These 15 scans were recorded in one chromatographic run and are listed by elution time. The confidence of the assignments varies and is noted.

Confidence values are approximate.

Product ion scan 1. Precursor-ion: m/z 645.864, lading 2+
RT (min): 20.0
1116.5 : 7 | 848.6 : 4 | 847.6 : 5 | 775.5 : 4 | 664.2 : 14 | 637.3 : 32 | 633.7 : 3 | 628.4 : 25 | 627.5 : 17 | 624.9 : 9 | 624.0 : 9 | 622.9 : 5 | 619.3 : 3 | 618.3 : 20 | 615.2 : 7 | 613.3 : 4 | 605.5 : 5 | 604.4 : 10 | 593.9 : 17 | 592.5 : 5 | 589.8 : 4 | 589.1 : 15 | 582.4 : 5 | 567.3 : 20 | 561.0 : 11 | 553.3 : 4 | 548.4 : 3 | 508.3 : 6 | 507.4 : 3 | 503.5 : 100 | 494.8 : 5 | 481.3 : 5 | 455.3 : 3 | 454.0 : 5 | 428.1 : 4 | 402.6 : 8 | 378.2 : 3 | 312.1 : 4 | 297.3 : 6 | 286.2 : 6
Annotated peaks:
y4	567.3
y5	664.2
y9^2	503.5
y10^2	561.0
y11^2	589.1
b3	286.2
b5	428.1
b7	627.5
b11	1116.5
y6-17	775.5
b6-18	481.3
Suggested sequence: LGDAAAQPHRVR
Confidence: 0.95
Other possibilities: none close
Cleavages seen: 7 of 11
Observed mass: 1289.713 Da

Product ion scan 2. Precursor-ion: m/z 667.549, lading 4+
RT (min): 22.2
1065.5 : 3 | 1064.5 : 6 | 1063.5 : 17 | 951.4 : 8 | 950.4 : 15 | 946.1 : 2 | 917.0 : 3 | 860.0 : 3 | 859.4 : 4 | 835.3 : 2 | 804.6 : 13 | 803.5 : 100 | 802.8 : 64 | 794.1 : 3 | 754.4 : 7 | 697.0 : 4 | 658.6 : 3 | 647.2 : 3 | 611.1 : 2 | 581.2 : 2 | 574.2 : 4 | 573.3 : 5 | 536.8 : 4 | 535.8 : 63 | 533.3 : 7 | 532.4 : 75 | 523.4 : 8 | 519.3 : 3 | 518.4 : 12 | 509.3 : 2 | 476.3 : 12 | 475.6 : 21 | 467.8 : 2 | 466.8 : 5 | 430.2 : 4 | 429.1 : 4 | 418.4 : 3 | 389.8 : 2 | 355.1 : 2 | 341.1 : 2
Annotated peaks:
y12^2	697.0
y13^2	754.4
y14^2	802.8
y14^3	535.8
y15^2	859.4
y16^2	917.0
b8	835.3
b9	950.4
b9^2	475.6
b10	1063.5
b10^2	532.4
b9 M+1	951.4
b10 M+1	1064.5
Suggested sequence: VHHSSDDGDLPDSQQDAEEDKQSK
Confidence: 0.90
Other possibilities: none close
Cleavages seen: 5 of 23
Observed mass: 2666.167 Da

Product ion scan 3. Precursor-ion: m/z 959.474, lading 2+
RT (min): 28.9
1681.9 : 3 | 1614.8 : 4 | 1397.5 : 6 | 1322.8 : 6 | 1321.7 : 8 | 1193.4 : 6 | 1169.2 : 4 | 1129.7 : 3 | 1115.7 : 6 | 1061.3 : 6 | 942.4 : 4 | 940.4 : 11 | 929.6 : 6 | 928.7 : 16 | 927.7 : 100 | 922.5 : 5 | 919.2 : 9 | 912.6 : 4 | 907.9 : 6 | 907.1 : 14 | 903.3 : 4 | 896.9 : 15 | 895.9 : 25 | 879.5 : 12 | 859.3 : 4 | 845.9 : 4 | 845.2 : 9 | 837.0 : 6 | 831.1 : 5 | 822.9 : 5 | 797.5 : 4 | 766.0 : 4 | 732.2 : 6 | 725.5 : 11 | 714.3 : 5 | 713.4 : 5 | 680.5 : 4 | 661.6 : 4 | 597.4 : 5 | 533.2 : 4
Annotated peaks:
y12	1321.7
y12^2	661.6
y16^2	895.9
b7	725.5
b16	1614.8
y12 M+1	1322.8
Suggested sequence: GAM[Oxidation]LAHKASEEGVM[Oxidation]VAER
Confidence: 0.60
Other possibilities: none close
Observed mass: 1916.933 Da

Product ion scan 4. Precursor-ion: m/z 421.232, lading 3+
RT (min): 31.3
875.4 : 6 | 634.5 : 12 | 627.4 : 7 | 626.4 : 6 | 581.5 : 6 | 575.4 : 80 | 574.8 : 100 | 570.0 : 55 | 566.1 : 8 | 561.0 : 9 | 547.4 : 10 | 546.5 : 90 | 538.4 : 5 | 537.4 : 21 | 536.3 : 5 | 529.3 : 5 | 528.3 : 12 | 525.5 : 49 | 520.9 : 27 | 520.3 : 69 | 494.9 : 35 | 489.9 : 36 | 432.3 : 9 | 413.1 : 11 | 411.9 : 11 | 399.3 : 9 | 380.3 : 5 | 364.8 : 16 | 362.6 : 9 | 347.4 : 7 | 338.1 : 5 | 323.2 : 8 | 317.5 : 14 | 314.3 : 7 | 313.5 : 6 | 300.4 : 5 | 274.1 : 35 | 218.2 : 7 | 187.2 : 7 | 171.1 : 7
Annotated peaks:
y2	274.1
y5^2	313.5
y7^2	432.3
y8^2	489.9
y9^2	546.5
y9^3	364.8
y10^2	574.8
b2	171.1
b4	399.3
b9^2	494.9
y9-18^2	537.4
Suggested sequence: IGIDTHVHDVR
Confidence: 0.90
Other possibilities: none close
Cleavages seen: 6 of 10
Observed mass: 1260.674 Da

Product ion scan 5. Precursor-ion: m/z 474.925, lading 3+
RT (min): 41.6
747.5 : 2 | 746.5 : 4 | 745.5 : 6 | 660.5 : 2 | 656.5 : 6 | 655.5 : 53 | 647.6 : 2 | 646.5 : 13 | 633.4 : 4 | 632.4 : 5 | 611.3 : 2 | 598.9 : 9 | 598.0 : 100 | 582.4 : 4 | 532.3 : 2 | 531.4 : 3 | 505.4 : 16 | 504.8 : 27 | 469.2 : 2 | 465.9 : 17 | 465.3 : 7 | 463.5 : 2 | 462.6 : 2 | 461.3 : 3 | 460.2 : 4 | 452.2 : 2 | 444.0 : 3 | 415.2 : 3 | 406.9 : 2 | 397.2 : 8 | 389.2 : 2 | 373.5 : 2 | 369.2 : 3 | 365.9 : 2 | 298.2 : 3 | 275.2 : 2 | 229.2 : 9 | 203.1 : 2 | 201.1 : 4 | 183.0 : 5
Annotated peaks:
y5	582.4
y7^2	406.9
y9^2	504.8
y11^2	598.0
y12^2	655.5
b2	229.2
b4	415.2
b6	611.3
y12-18^2	646.5
b4-18	397.2
a2	201.1
Suggested sequence: LDGEPVMVIGHQK
Confidence: 0.99
Other possibilities: none close
Cleavages seen: 5 of 12
Observed mass: 1421.753 Da

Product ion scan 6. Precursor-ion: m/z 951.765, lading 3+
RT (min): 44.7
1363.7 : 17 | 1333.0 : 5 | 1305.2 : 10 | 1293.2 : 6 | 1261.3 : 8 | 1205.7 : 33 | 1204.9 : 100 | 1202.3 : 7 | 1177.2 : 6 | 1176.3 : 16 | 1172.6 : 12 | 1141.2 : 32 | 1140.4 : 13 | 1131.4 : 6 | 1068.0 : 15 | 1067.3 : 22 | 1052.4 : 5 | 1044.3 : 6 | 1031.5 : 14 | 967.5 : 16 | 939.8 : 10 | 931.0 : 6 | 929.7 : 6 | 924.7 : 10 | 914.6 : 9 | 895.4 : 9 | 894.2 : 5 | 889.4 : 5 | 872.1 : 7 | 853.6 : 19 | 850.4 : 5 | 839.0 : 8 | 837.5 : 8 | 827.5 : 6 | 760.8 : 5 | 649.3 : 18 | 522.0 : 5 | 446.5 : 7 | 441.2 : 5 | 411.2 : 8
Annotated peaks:
y7	649.3
y18^2	967.5
y19^2	1031.5
y20^2	1067.3
y21^2	1140.4
y21^3	760.8
y22^2	1176.3
y23^2	1204.9
y24^2	1261.3
y26^2	1333.0
y26^3	889.4
b15-17	1363.7
Suggested sequence: GMGSLGAM[Oxidation]AQTQGSSDRYFQDSSAGAEK
Confidence: 0.90
Other possibilities: none close
Cleavages seen: 9 of 27
Observed mass: 2852.273 Da

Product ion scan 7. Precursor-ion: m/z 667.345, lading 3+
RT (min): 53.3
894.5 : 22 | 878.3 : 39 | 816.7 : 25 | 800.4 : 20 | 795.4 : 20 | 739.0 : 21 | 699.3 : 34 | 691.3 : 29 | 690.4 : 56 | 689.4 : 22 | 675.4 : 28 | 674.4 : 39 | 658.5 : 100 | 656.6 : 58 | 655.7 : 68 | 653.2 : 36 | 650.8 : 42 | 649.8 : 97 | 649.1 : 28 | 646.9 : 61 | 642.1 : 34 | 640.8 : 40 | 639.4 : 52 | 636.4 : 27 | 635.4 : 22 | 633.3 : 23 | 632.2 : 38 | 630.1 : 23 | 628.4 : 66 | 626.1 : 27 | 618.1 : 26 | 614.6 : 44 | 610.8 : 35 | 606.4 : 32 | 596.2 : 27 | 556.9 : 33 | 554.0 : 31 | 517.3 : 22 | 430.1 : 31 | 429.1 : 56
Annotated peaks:
y6	690.4
y10^2	554.0
b8	795.4
b9	894.5
b12^2	606.4
b13^2	655.7
b17^2	878.3
y6 M+1	691.3
Suggested sequence: LHGISTGEVAMDVPTM[Oxidation]VAR
Confidence: 0.50
Other possibilities: LHGISTGEVAM[Oxidation]DVPTMVAR - 0.40
The site of the modification is ambiguous.
Observed mass: 1999.013 Da

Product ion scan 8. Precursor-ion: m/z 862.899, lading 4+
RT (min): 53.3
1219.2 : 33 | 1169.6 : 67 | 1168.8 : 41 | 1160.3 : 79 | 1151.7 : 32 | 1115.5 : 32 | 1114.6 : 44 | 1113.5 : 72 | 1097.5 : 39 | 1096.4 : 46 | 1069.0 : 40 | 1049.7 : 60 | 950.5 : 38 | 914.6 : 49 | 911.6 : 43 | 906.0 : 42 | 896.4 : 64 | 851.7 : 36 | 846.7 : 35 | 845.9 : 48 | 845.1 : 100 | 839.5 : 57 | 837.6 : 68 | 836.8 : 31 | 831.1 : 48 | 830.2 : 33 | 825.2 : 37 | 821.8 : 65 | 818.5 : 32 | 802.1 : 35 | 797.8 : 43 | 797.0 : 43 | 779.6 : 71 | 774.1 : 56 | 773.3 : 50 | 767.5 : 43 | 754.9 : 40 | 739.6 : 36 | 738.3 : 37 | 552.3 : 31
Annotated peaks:
y4	552.3
y6	738.3
y7	839.5
y8	896.4
y17^2	911.6
y22^2	1168.8
y22^3	779.6
b8	950.5
b9	1113.5
b16^2 or y25^3	914.6
b9 M+1	1114.6
Suggested sequence: NLADFM[Oxidation]NQYPQTSTTVEGHTDSVGTDAYNQK
Confidence: 0.90
Other possibilities: none close
Cleavages seen: 7 of 30
Observed mass: 3447.567 Da

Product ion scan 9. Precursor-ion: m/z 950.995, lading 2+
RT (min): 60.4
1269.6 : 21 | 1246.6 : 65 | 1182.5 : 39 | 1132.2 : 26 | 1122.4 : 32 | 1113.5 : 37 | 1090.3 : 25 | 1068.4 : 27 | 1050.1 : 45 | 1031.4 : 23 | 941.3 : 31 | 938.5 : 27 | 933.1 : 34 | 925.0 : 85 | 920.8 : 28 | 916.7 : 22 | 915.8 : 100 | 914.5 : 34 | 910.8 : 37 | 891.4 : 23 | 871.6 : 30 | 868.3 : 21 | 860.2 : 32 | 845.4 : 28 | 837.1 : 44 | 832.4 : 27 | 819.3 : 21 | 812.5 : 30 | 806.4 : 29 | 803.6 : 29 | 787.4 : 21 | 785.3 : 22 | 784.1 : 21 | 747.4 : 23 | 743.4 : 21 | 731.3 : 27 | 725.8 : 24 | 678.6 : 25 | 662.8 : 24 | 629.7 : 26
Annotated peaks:
y9	1122.4
y10 or b11	1269.6
Suggested sequence: VLANSFFNDFNTEKVR
Confidence: 0.60
Other possibilities: none close
Observed mass: 1899.975 Da

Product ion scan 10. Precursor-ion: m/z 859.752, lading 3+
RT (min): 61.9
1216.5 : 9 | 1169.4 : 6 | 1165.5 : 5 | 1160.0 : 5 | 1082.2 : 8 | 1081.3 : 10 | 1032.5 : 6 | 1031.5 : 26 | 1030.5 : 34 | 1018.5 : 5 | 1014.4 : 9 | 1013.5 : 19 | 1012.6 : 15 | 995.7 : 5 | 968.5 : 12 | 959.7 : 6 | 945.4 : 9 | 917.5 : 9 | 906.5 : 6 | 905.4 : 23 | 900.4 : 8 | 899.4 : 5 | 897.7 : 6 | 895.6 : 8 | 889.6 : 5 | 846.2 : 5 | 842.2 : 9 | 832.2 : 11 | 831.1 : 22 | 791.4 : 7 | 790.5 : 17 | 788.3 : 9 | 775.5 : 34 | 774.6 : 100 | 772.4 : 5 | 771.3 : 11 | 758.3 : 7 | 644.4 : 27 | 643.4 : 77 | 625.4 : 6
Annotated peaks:
y6	643.4
y7	790.5
y8	889.6
y10	1165.5
y14^2	774.6
y15^2	831.1
y16^2	895.6
y17^2	945.4
y20^2	1081.3
b8	788.3
b9	917.5
b23^2	1216.5
y6-18	625.4
y9-18	1018.5
b9-18	899.4
b9-17	900.4
b10-18	1012.6
b10-17	1013.5
b15^2 or b8-17	771.3
b10 or y19^2	1030.5
y6 M+1	644.4
y7 M+1	791.4
b10-17 M+1	1014.4
Suggested sequence: TTDVTGNVELPEGVEM[Oxidation]VM[Oxidation]PGDNIK
Confidence: 0.90
Other possibilities: none close
Cleavages seen: 10 of 23
Observed mass: 2576.234 Da

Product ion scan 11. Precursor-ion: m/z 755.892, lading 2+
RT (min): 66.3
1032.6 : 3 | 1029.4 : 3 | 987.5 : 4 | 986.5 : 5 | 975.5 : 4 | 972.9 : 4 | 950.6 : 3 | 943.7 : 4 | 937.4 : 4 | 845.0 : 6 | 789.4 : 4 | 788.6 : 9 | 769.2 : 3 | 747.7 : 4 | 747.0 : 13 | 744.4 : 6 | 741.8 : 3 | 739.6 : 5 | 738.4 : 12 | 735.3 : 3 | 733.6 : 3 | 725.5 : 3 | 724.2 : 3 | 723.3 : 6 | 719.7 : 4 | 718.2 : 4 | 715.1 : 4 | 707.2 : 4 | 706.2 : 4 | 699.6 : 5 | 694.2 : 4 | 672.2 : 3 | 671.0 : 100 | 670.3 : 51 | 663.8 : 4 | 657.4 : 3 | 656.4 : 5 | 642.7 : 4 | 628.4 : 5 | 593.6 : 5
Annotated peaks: -
Suggested sequence: no reliable match
Observed mass: 1509.769 Da

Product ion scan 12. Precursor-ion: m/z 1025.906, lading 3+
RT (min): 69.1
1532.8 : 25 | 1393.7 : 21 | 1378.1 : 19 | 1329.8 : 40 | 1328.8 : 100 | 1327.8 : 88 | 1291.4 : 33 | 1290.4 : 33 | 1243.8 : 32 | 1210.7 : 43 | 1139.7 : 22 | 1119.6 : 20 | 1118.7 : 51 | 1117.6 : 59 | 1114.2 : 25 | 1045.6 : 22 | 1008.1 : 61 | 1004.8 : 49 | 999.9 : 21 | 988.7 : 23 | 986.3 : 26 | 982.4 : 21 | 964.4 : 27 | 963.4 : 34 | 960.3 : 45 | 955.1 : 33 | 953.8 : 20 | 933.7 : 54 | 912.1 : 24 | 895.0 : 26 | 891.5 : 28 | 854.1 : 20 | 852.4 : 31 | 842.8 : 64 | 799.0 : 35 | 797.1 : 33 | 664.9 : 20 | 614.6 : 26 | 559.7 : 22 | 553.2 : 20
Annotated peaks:
y8	891.5
y10	1117.6
y10^2	559.7
y12	1327.8
y12^2	664.9
y18^2	933.7
y21^2	1139.7
y24^2	1290.4
b11	1210.7
b25^3	852.4
y10 M+1	1118.7
Suggested sequence: LAALKPGM[Oxidation]PWEPGVALTPLPEPGKSDFLK
Confidence: 0.60
Other possibilities: none close
Observed mass: 3074.696 Da

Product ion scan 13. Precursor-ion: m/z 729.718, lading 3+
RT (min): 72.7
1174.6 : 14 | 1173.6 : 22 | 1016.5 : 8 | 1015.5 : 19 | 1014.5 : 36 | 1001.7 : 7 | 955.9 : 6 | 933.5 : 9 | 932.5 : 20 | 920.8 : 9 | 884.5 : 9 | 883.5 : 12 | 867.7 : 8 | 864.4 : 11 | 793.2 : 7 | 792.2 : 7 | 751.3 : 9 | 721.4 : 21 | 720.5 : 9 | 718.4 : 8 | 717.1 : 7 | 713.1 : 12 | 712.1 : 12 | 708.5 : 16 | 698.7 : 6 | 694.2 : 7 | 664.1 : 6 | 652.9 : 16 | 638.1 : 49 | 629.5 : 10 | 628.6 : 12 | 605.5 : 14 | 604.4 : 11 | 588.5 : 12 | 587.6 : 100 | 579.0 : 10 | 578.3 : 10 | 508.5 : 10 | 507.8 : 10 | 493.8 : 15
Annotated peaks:
y9	932.5
y12	1173.6
y12^2	587.6
y13^2	652.9
b8	883.5
b9	1014.5
b9^2	507.8
b12^2	628.6
b15^2	792.2
b18^2	920.8
b7-18	718.4
a7	708.5
y9 M+1	933.5
b9 M+1	1015.5
y12 M+1	1174.6
Suggested sequence: FGHLPALFMPSGPMVSGLSNK
Confidence: 0.90
Other possibilities: none close
Cleavages seen: 5 of 20
Observed mass: 2186.132 Da

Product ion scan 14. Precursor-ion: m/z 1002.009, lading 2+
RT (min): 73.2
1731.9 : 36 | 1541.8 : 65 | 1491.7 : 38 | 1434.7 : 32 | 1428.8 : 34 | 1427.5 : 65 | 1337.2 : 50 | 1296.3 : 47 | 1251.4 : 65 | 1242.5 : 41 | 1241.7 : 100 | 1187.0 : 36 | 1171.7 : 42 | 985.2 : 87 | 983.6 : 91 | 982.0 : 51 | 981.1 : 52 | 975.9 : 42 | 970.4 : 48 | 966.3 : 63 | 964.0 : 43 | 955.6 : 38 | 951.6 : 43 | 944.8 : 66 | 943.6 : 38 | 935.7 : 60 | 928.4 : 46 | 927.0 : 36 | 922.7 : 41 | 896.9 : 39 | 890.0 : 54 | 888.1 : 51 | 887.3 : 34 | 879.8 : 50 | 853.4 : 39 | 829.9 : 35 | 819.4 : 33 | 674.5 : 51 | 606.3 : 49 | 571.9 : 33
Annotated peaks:
y6	674.5
y11	1241.7
y13	1427.5
b16	1731.9
Suggested sequence: MLM[Oxidation]AIGEPELLDTSVDPR
Confidence: 0.50
Other possibilities: M[Oxidation]LMAIGEPELLDTSVDPR - 0.35
The site of the modification is ambiguous.
Observed mass: 2002.003 Da

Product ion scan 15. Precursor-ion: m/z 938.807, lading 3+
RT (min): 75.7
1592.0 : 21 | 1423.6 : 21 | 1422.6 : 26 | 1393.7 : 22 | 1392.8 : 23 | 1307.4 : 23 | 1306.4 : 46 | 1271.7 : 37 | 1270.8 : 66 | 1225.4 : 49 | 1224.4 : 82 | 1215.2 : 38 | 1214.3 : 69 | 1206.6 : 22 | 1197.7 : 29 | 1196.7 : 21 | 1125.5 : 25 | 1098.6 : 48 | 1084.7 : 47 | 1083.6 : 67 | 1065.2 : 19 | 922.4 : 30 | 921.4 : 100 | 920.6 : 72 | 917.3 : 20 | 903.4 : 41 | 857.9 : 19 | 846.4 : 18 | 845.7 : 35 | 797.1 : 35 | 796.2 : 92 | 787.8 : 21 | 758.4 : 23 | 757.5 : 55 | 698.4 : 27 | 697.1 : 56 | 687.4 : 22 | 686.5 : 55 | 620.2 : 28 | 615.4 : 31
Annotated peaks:
y6	615.4
y7	686.5
y8	757.5
y9	920.6
y10	1083.6
y11	1196.7
y13	1392.8
y13^2	697.1
y15^2	796.2
y16^2	845.7
b6	620.2
b9	921.4
b11	1125.5
b12	1224.4
b14	1422.6
b20^2	1065.2
b23^2	1214.3
b24^2	1270.8
b25^2	1306.4
b9-18	903.4
b12-18	1206.6
y7 M+1	687.4
y8 M+1	758.4
b9 M+1	922.4
y10 M+1	1084.7
b12 M+1	1225.4
y13 M+1	1393.7
b14 M+1	1423.6
Suggested sequence: DSGC[Carbamidomethyl]TVSDVGM[Oxidation]VPTPVLYYAANILAGK
Confidence: 0.99
Other possibilities: none close
Cleavages seen: 14 of 26
Observed mass: 2813.399 Da

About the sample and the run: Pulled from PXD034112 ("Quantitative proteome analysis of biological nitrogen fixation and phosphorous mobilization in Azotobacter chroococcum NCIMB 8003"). Sample details: organism: Azotobacter chroococcum; strain: NCIMB 8003; material: cells. The sample was digested using trypsin. Measured on Orbitrap Fusion (CID). MS2 resolution: low (0.5 m/z tolerance).